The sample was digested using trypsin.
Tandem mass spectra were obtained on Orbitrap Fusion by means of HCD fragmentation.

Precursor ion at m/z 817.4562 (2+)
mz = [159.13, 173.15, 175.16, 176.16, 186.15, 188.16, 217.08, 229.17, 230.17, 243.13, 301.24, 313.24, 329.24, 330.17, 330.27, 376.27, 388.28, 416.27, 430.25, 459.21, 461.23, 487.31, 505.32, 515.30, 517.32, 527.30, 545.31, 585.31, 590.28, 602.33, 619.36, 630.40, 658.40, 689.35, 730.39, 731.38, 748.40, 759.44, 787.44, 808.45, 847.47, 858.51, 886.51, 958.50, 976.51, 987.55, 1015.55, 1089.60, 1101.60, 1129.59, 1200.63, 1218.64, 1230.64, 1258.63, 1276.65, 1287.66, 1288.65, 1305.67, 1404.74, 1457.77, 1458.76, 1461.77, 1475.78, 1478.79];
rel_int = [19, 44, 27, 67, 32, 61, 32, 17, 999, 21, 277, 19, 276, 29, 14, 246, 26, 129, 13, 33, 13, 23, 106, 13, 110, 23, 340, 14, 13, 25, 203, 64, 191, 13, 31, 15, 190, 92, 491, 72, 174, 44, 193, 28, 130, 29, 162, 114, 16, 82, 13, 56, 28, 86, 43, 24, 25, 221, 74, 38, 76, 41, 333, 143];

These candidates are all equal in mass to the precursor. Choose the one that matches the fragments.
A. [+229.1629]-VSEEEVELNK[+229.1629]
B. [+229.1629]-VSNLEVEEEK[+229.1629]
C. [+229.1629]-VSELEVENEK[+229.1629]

Choice C ([+229.1629]-VSELEVENEK[+229.1629]). Matched b and y ions: 8 for A, 8 for B and 18 for C.

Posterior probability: 99%
Annotation: 217.08 is SE internal; 230.17 is whole tag; 243.13 is EL internal; 301.24 is a1+; 329.24 is b1+; 330.17 is SEL internal; 376.27 is y1+; 388.28 is a2+; 416.27 is b2+; 459.21 is SELE internal; 487.31 is y2-H2O+; 505.32 is y2+; 517.32 is a3+; 527.30 is b3-H2O+; 545.31 is b3+; 602.33 is y3-NH3+; 619.36 is y3+; 630.40 is a4+; 658.40 is b4+; 730.39 is y4-H2O+; 731.38 is y4-NH3+; 748.40 is y4+; 759.44 is a5+; 787.44 is b5+; 808.45 is parent-H2O++; 847.47 is y5+; 858.51 is a6+; 886.51 is b6+; 958.50 is y6-H2O+; 976.51 is y6+; 987.55 is a7+; 1015.55 is b7+; 1089.60 is y7+; 1101.60 is a8+; 1129.59 is b8+; 1200.63 is y8-H2O+; 1218.64 is y8+; 1230.64 is a9+; 1258.63 is b9+; 1287.66 is y9-H2O+; 1288.65 is y9-NH3+; 1305.67 is y9+